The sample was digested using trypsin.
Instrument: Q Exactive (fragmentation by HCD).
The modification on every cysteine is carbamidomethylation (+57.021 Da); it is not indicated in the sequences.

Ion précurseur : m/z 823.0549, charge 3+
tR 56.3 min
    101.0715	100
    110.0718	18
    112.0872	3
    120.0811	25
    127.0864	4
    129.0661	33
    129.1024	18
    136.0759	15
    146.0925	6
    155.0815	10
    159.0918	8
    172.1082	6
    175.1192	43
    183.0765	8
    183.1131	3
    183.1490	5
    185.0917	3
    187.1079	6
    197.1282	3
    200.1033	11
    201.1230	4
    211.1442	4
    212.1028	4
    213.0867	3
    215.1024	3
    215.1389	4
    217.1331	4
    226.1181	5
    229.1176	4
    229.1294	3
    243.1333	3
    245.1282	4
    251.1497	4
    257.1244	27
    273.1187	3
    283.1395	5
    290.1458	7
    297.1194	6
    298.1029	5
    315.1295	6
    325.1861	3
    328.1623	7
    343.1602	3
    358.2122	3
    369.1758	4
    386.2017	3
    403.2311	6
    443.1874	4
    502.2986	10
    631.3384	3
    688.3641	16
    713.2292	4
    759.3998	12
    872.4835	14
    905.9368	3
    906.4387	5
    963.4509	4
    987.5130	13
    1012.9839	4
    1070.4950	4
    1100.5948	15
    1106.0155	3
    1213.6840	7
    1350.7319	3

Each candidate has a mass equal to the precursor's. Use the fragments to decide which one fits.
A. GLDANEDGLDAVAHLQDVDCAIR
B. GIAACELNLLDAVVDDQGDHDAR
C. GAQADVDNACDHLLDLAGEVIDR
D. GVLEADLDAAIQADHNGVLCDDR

The peptide is GAQADVDNACDHLLDLAGEVIDR (C). The b and y ions that match come to 1 for A, 1 for B, 21 for C and 2 for D.

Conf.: firm
Peak labels:
- a2, 101.0715
- H immonium, 110.0718
- R-NH3 immonium, 112.0872
- b2, 129.0661
- internal AQ-CO, 172.1082
- y1, 175.1192
- internal DV-CO, 187.1079
- internal AQ, 200.1033
- internal LD-CO, 201.1230
- internal DV, 215.1024
- internal LD, 229.1176
- a3, 229.1294
- internal HL, 251.1497
- b3, 257.1244
- y2-NH3, 273.1187
- y2, 290.1458
- internal QAD, 315.1295
- b4, 328.1623
- y3-NH3, 386.2017
- y3, 403.2311
- b5, 443.1874
- y4, 502.2986
- y5, 631.3384
- y6, 688.3641
- y7, 759.3998
- y8, 872.4835
- y16 2+, 905.9368
- y16 2+ isotope, 906.4387
- y17 2+, 963.4509
- y9, 987.5130
- y18 2+, 1012.9839
- y19 2+, 1070.4950
- y10, 1100.5948
- y20 2+, 1106.0155
- y11, 1213.6840
- y12, 1350.7319